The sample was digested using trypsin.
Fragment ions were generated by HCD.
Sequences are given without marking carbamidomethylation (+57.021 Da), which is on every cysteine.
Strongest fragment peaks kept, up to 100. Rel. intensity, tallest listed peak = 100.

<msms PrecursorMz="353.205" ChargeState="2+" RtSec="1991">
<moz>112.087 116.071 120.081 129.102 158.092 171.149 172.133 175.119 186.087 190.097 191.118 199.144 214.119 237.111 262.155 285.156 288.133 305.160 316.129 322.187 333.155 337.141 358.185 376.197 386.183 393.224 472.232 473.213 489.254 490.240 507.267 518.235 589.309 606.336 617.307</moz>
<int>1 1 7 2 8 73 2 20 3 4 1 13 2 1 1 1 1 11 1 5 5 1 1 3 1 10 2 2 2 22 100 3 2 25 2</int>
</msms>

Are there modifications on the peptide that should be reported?
None to report.

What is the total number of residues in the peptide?
Number of residues: 6.

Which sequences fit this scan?
VVNAFR
Match confidence: confident

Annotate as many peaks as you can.
112.09 is imm R-NH3 | 120.08 is imm F | 158.09 is y(1)-NH3 | 171.15 is a(2) | 175.12 is y(1) | 186.09 is NA internal | 199.14 is b(2) | 214.12 is VN internal | 285.16 is VNA internal | 305.16 is y(2)-NH3 | 322.19 is y(2) | 333.16 is NAF internal | 376.20 is y(3)-NH3 | 393.22 is y(3) | 489.25 is y(4)-H2O | 490.24 is y(4)-NH3 | 507.27 is y(4) | 589.31 is y(5)-NH3 | 606.34 is y(5)